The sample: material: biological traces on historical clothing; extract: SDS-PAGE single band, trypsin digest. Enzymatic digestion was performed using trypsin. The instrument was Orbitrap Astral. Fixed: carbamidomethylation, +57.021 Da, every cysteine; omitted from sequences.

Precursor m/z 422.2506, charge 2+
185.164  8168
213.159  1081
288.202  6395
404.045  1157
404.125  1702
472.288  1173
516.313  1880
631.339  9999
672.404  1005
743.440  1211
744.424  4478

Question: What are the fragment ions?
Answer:
ion	m/z
y2 +LR	288.20
y4 +LD	516.31
y5 +D	631.34
y6 +L	744.42
b2 +VL	213.16
a2	185.16

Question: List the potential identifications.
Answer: VLDLDLR
Posterior probability: 98%